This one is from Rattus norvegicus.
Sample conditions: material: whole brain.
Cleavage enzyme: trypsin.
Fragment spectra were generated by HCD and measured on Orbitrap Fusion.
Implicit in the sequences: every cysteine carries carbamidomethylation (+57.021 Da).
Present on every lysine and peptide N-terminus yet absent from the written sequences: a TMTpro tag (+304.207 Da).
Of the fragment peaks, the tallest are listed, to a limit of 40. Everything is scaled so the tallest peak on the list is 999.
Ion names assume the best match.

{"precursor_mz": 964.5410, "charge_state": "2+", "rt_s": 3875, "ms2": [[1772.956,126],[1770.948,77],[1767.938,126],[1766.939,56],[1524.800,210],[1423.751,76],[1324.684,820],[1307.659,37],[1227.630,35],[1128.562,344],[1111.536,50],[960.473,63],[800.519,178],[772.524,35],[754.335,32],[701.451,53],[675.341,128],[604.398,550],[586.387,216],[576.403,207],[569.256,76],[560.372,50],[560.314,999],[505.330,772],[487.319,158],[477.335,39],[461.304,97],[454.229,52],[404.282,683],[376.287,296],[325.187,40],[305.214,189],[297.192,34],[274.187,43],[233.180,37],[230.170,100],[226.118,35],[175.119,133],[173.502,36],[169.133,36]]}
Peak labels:
- 175.119: y1
- 274.187: y2
- 560.314: y5
- 675.341: y6
- 960.473: y9
- 1128.562: y11
- 1227.630: y12
- 1324.684: y13
- 1423.751: y14
- 1524.800: y15
- 404.282: b1
- 505.330: b2
- 604.398: b3
- 701.451: b4
- 800.519: b5
- 1111.536: y11-NH3
- 1307.659: y13-NH3
- 487.319: b2-H2O
- 586.387: b3-H2O
- 376.287: a1
- 477.335: a2
- 576.403: a3
- 772.524: a5
- 226.118: internal-PAG
- 325.187: internal-VPAG
- 454.229: internal-PAGVE
- 569.256: internal-PAGVED
- 305.214: intact tag
Best match: VTVPVPAGVEDGQTVR [very high, 99%]
Molecular formula: C78[13C]7H143N21[15N]2O27
Precursor mass error: -1.3 ppm
Explained intensity: 89%